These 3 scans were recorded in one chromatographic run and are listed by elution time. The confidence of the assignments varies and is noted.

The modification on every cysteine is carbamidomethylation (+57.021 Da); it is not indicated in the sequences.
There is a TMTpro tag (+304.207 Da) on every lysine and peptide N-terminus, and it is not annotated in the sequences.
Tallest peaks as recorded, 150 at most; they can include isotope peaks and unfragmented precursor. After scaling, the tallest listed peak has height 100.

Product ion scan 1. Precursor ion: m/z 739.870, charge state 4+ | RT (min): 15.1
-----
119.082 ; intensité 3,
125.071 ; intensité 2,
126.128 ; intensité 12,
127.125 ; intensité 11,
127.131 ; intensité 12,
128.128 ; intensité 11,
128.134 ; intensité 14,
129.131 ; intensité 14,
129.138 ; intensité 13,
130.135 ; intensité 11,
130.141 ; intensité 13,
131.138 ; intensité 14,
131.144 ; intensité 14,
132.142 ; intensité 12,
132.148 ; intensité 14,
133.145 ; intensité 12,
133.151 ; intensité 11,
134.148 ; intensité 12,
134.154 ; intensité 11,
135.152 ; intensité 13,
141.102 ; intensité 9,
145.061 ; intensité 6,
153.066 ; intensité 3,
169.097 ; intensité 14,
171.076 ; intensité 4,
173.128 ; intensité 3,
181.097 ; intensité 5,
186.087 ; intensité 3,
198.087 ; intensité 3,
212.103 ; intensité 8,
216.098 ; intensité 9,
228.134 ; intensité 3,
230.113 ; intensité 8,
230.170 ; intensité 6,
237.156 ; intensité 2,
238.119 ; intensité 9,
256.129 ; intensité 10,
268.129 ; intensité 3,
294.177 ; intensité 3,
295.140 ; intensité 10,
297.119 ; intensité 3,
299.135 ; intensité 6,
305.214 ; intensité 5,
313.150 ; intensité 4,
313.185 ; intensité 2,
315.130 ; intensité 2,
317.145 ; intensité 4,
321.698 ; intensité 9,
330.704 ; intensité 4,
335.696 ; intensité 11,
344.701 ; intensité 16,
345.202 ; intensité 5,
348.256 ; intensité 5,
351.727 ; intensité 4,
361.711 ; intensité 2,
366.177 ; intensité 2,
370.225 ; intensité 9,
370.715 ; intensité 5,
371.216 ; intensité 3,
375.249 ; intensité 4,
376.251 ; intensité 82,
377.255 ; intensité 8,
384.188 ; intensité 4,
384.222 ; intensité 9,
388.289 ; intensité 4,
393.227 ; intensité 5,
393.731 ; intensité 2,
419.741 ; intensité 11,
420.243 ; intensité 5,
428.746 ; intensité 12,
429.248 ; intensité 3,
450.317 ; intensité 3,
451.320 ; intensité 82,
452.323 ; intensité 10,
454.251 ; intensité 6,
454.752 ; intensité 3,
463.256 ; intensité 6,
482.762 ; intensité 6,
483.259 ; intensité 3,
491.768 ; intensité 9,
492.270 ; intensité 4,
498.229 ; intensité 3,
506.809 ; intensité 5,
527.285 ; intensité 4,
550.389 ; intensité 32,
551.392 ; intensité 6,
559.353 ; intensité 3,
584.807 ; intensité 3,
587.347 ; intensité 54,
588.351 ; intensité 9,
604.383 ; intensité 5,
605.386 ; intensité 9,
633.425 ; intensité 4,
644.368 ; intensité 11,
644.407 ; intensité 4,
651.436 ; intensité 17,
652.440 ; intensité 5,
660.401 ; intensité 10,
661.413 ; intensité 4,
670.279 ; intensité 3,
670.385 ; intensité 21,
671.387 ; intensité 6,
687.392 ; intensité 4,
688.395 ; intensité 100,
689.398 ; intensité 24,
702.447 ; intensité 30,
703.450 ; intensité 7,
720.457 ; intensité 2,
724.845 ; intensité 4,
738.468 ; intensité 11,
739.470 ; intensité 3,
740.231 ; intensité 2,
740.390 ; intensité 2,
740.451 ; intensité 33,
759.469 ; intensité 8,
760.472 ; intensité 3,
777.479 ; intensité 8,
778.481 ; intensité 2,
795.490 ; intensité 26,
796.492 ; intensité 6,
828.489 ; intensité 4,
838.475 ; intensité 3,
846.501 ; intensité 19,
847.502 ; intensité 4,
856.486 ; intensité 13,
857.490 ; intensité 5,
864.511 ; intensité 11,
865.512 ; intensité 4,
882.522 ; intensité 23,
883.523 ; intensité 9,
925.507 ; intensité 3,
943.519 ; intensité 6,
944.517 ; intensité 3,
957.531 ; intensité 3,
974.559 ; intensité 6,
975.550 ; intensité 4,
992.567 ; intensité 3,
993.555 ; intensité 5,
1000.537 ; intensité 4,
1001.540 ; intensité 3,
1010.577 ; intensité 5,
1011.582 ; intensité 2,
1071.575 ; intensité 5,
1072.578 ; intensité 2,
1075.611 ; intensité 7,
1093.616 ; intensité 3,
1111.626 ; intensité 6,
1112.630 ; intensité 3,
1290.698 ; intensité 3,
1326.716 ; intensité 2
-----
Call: no reliable match

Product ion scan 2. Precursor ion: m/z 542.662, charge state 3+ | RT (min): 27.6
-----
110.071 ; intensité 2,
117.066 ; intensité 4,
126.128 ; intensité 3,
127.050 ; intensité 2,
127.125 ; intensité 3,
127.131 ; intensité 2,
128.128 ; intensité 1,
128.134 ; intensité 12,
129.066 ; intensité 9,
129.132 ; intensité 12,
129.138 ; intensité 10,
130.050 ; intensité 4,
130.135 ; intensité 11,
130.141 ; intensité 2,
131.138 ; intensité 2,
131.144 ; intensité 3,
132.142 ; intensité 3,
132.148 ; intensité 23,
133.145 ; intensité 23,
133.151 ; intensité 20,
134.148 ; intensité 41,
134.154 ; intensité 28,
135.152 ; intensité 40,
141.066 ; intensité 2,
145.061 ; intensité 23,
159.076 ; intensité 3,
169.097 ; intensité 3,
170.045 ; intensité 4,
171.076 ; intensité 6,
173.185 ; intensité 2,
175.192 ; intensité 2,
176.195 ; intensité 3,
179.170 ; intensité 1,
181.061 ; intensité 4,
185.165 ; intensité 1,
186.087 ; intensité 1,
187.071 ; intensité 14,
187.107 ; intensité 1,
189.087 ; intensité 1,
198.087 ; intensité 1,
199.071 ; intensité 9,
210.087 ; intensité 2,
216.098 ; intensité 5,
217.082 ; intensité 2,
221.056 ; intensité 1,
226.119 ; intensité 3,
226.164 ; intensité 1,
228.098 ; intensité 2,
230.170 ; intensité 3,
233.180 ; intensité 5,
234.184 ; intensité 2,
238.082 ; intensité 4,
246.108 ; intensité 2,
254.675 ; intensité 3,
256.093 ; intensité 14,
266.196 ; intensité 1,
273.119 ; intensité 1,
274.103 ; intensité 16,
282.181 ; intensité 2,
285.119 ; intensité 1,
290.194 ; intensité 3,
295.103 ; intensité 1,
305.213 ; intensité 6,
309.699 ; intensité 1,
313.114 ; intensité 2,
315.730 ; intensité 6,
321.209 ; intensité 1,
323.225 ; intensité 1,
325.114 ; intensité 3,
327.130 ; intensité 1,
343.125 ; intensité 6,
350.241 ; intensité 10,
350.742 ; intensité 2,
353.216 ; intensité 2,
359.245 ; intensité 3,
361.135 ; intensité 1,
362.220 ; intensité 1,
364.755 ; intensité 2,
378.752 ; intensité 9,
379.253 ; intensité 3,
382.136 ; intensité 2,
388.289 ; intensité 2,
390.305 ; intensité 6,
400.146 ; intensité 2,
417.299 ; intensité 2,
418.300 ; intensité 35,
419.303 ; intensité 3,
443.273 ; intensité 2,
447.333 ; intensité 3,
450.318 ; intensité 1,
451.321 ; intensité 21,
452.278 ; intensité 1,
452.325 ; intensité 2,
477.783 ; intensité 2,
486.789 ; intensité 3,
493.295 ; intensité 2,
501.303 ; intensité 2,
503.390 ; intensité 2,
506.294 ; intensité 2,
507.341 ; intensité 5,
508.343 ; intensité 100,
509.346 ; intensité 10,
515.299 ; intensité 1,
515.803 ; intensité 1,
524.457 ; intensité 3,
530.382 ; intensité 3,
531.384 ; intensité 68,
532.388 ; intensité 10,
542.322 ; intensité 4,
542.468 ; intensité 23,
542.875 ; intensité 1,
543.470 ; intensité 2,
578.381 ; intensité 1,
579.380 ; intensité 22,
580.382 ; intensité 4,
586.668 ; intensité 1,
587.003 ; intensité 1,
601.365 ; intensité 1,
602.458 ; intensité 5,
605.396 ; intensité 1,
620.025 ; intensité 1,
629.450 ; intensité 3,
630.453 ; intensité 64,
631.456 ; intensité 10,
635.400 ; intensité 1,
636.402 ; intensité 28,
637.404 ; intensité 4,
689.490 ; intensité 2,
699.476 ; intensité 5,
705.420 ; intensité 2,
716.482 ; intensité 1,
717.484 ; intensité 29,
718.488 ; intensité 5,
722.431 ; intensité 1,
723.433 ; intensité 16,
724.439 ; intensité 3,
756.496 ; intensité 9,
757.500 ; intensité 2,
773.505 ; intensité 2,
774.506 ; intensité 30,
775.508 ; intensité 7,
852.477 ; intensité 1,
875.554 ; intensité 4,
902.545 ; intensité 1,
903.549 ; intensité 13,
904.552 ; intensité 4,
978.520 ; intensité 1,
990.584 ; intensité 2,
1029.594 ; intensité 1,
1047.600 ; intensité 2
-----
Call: IIVSGESGAGK (secure, 99%)
Matched intensity: 82%
Stretches of unproven order: none
Ions assigned: y2 508.343 | b2 531.384 | b3 630.453 | reporter 134.148 | reporter 135.152 | b1 418.300 | b5 774.506 | b4 717.484 | y4 636.402 | reporter 134.154 | reporter 133.145 | internal-SG 145.061 | reporter 132.148 | y3 579.380 | y1 451.321 | reporter 133.151 | y5 723.433 | internal-SGE 274.103 | internal-SGE-H2O 256.093 | internal-GE 187.071 | b6 903.549 | reporter 128.134 | reporter 129.132 | reporter 130.135 | b3 isotope 631.456 | b2 isotope 532.388 | reporter 129.138 | y2 isotope 509.346 | b5-H2O 756.496 | internal-GA 129.066 | internal-ES-H2O 199.071 | b5 isotope 775.508 | a1 390.305 | whole tag 305.213 | b4 isotope 718.488 | b4-H2O 699.476 | internal-SGA 216.098 | a3 602.458 | internal-SG-CO 117.066 | a6 875.554 | y4 isotope 637.404 | b6 isotope 904.552 | y3 isotope 580.382 | b1 isotope 419.303 | y3++ 290.194 | reporter 126.128 | reporter 132.142 | reporter 131.144 | internal-GE-CO 159.076 | internal-VS-H2O 169.097 | reporter 127.125 | y5 isotope 724.439 | y2++ 254.675 | internal-SG-H2O 127.050 | y5-H2O++ 353.216 | internal-ES 217.082 | b8 1047.600 | b5-H2O isotope 757.500 | reporter 127.131 | a2 503.390 | b7 990.584 | reporter 130.141 | reporter 131.138 | y1 isotope 452.325 | y5-H2O 705.420 | a4 689.490 | reporter 128.128 | y8-H2O 978.520 | internal-VS 187.107 | y1++ 226.164 | b8-H2O 1029.594 | internal-GAG 186.087 | internal-ES-CO 189.087 | internal-SGES 361.135 | y5++ 362.220 | internal-SGAG 273.119 | internal-SGA-H2O 198.087 | y6 852.477

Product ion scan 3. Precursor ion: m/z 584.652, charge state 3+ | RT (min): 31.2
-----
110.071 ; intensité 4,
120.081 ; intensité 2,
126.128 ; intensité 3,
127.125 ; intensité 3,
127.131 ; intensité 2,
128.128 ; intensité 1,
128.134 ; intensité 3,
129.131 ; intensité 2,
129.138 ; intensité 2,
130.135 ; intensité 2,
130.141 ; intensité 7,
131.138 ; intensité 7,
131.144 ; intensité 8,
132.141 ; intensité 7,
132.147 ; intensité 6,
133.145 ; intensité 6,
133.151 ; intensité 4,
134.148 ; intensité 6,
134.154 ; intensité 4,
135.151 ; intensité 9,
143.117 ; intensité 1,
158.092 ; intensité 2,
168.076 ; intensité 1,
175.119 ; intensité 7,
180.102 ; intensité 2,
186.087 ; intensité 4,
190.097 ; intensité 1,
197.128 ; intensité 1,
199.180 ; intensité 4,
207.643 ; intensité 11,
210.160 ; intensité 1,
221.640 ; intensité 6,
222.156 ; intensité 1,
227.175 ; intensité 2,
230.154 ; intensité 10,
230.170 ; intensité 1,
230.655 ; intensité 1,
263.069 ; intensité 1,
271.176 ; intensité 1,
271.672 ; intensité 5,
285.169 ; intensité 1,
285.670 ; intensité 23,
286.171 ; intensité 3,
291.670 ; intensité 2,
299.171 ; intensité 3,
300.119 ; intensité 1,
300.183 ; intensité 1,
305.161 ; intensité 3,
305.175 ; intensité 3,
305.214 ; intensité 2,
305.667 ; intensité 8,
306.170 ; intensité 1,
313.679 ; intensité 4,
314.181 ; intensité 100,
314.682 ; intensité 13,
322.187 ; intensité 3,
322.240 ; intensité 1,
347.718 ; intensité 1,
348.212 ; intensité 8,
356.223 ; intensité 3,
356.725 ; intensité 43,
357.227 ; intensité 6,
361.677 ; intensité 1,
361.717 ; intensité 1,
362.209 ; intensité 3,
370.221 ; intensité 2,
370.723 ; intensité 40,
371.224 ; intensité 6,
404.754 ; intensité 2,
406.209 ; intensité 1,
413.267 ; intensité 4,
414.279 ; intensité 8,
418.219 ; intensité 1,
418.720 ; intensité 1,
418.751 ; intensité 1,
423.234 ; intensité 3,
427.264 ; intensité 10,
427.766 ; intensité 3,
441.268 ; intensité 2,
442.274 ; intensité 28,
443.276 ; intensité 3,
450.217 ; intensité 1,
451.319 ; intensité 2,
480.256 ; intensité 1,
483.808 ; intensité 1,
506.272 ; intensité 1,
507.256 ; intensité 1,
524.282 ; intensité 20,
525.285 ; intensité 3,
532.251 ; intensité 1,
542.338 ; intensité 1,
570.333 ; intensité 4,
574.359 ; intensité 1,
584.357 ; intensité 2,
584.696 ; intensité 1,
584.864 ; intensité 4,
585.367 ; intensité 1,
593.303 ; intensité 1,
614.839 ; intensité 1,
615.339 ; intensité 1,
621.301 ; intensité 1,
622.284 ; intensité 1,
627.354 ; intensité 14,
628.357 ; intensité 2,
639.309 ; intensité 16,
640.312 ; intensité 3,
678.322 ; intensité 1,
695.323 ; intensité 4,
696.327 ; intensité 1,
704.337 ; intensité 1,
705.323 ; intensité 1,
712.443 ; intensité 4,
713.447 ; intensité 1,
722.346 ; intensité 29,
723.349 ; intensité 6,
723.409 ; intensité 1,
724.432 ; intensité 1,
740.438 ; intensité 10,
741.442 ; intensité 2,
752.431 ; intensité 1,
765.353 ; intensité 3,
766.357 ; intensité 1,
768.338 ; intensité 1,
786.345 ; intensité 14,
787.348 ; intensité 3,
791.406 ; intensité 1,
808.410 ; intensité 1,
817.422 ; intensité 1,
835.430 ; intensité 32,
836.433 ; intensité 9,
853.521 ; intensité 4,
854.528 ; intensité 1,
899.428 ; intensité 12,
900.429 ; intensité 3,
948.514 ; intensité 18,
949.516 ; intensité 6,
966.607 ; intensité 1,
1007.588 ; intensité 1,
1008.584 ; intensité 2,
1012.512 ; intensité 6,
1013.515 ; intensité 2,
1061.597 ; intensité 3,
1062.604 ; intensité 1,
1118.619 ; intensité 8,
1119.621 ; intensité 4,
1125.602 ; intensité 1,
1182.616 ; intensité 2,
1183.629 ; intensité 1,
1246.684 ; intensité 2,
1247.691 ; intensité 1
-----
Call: HQGLLLM(ox)DTTFR (secure, 99%)
Matched intensity: 81%
Stretches of unproven order: none
Ions assigned: b3++ 314.181 | b4++ 370.723 | y7-CH4SO 835.430 | y6-CH4SO 722.346 | b1 442.274 | b2++ 285.670 | y4 524.282 | y8-CH4SO 948.514 | y5 639.309 | b3 627.354 | y6 786.345 | b3++ isotope 314.682 | y7 899.428 | b4 740.438 | b5++ 427.264 | y7-CH4SO isotope 836.433 | reporter 135.151 | y10-CH4SO 1118.619 | reporter 131.144 | a1 414.279 | b3-NH3++ 305.667 | y1 175.119 | reporter 130.141 | reporter 131.138 | reporter 132.141 | reporter 132.147 | b4++ isotope 371.224 | y6-CH4SO isotope 723.349 | y8 1012.512 | y8-CH4SO isotope 949.516 | reporter 133.145 | reporter 134.148 | b1++ 221.640 | H immonium 110.071 | reporter 134.154 | a4 712.443 | internal-LL-CO 199.180 | y10-CH4SO isotope 1119.621 | internal-QG 186.087 | b2 570.333 | reporter 133.151 | b5 853.521 | b5++ isotope 427.766 | y6 isotope 787.348 | y4 isotope 525.285 | y3 423.234 | y5 isotope 640.312 | reporter 126.128 | y9-CH4SO 1061.597 | reporter 127.125 | reporter 128.134 | b1 isotope 443.276 | y7 isotope 900.429 | b3-H2O++ 305.175 | b4-NH3++ 362.209 | b2++ isotope 286.171 | y2 322.187 | y2-NH3 305.161 | internal-QGL 299.171 | reporter 130.135 | reporter 129.131 | y1-NH3 158.092 | whole tag 305.214 | b3 isotope 628.357 | reporter 127.131 | y8 isotope 1013.515 | internal-LL 227.175 | y11-CH4SO 1246.684 | reporter 129.138 | y10 1182.616 | b4 isotope 741.442 | F immonium 120.081 | y7-CH4SO++ 418.219 | reporter 128.128 | b3-NH3++ isotope 306.170 | b6++ 483.808 | y7++ 450.217 | y3-NH3 406.209 | y5-NH3 622.284 | y4-H2O 506.272 | y9-CH4SO isotope 1062.604 | b5-NH3++ 418.751 | y5-H2O 621.301 | y9 1125.602 | b8++ 614.839 | y10 isotope 1183.629 | b4-H2O++ 361.717 | internal-M(ox)D 263.069 | y4-NH3 507.256 | b4-NH3 723.409 | b5 isotope 854.528 | a4 isotope 713.447 | b8++ isotope 615.339 | y11-CH4SO isotope 1247.691 | b6 966.607 | y6-H2O 768.338 | y7-CH4SO++ isotope 418.720 | a2 542.338

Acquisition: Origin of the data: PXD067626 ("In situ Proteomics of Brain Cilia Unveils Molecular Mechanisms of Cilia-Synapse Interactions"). The sample is from Mus musculus. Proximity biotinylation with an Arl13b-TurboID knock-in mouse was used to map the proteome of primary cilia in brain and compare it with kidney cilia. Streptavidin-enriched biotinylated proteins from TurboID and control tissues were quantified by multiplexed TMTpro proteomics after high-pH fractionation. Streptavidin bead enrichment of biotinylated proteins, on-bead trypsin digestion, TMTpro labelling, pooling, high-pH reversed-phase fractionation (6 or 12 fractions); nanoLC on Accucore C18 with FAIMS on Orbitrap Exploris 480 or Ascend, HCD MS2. Sample details: extract: streptavidin-enriched biotinylated proteins; fraction: fraction 6. The peptides result from digestion with trypsin. Ions fragmented via HCD.